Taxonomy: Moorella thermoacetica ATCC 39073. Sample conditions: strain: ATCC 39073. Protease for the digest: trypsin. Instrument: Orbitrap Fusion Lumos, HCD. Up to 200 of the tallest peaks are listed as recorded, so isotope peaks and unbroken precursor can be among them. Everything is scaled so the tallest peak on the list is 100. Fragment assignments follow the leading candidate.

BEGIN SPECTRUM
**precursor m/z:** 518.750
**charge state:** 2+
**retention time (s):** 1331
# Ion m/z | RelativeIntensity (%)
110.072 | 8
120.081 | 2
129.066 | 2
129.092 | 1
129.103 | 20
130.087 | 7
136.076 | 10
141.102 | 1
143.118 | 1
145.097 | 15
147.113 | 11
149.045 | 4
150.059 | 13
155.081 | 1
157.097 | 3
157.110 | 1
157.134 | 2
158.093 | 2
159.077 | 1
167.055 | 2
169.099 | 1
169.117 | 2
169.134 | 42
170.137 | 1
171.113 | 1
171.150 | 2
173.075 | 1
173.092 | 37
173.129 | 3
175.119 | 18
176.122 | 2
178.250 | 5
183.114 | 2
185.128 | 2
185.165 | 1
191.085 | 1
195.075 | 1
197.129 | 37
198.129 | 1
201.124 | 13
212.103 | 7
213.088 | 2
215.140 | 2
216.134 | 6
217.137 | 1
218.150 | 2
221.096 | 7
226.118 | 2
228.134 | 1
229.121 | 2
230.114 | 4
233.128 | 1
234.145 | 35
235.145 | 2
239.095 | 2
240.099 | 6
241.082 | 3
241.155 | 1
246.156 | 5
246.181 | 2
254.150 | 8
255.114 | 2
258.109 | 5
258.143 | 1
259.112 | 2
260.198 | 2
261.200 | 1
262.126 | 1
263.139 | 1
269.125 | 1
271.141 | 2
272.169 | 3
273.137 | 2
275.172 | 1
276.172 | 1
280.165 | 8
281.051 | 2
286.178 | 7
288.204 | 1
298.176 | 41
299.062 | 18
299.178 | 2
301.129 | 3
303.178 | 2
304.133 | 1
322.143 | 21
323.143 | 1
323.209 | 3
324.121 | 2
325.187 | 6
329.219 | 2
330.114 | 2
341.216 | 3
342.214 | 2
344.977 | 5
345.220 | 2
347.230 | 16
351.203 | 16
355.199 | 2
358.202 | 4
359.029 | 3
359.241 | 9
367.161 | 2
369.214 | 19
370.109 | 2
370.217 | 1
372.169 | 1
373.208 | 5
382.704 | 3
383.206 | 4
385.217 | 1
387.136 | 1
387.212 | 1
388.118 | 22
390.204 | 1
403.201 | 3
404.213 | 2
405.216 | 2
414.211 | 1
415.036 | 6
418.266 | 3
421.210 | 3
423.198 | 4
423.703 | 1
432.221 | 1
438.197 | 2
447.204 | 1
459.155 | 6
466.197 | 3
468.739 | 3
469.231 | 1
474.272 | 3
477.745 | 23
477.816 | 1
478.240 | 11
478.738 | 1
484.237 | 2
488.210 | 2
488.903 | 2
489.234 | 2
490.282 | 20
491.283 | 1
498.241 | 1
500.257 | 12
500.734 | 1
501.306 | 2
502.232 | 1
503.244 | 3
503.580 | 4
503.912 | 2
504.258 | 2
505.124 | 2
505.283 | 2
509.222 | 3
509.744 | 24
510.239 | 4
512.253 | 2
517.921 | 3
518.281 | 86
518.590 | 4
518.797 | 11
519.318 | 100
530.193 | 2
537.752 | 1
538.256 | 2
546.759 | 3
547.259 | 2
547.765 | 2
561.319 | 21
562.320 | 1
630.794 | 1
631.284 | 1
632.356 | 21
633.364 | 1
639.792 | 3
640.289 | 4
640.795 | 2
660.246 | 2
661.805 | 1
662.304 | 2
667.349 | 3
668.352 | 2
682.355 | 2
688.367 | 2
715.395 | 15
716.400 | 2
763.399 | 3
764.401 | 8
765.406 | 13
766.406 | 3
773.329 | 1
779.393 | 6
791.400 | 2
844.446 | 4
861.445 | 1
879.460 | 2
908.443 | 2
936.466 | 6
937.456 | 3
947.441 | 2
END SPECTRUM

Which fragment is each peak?
157.110 [y1-H2O], 158.093 [y1-NH3], 175.119 [y1], 176.122 [y1 13C], 230.114 [a2], 240.099 [b2-H2O], 241.082 [b2-NH3], 246.156 [y2], 258.109 [b2], 259.112 [b2 13C], 342.214 [y3-NH3], 358.202 [y7-CH4SO++], 359.241 [y3], 387.136 [b3-H2O], 388.118 [b3-NH3], 390.204 [y7++], 459.155 [b4-NH3], 490.282 [y4], 491.283 [y4 13C], 509.744 [precursor-H2O++], 510.239 [precursor-NH3++], 530.193 [b5-NH3], 561.319 [y5], 562.320 [y5 13C], 632.356 [y6], 633.364 [y6 13C], 660.246 [b6-H2O], 715.395 [y7-CH4SO], 716.400 [y7-CH4SO 13C], 773.329 [b7-H2O], 779.393 [y7], 908.443 [y8]

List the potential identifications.
1. QEM[+15.9949]AAMLAR: 0.99
Probable second peptide in the scan: VGNPYVEGAK, 2+, precursor 517.27. Ions: 147.113 [y1], 157.097 [b2], 218.150 [y2], 271.141 [b3], 275.172 [y3], 404.213 [y4], 763.399 [y7]